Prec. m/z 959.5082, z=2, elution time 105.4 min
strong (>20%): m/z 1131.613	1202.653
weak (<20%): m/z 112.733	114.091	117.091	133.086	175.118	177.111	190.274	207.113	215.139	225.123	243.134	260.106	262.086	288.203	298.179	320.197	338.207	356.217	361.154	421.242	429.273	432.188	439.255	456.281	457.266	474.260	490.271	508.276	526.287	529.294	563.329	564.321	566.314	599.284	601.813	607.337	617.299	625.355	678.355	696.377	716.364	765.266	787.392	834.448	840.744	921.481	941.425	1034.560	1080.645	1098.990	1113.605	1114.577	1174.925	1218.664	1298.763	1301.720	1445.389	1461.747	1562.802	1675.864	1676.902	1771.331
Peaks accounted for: 1131.613 is y10+, 1202.653 is y11+, 225.123 is b2-H2O+, 1461.747 is y13+, 338.207 is b3-H2O+, 1301.720 is y12+, 457.266 is b4+, 1562.802 is y14+, 439.255 is b4-H2O+, 599.284 is b5-H2O+, 921.481 is y8+, 243.134 is b2+, 563.329 is y4+, 834.448 is y7+, 617.299 is b5+, 716.364 is b6+, 356.217 is b3+, 361.154 is int. TC[Carbamidomethyl]V, 215.139 is a2+, 787.392 is b7+, 432.188 is int. TC[Carbamidomethyl]VA, 262.086 is int. TC[Carbamidomethyl], 678.355 is y5+, 1034.560 is y9+, 114.091 is a1+, 1675.864 is y15+, 566.314 is y10++, 260.106 is int. C[Carbamidomethyl]V, 288.203 is y2+, 1114.577 is y10-NH3+, 429.273 is a4+, 175.118 is y1+, 1113.605 is y10-H2O+
Putative peptide: [Acetyl]-VTLTC[Carbamidomethyl]VAPLSGVDFQLR - 99%
Modifications: acetylation on the N-terminus and carbamidomethylation on C5
Precursor mass error: -0.6 ppm
Bonds covered: 13 of 16
Source protein: Alpha-1B-glycoprotein (A1BG, P04217)
Protein positions: 228-244
Organism: Homo sapiens
Order not fixed by the main ion series: V1-T2, G11-V12, F14-Q15

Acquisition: Sample organism: Homo sapiens. Enzymatic digestion was performed using trypsin. The method of fragmentation was HCD.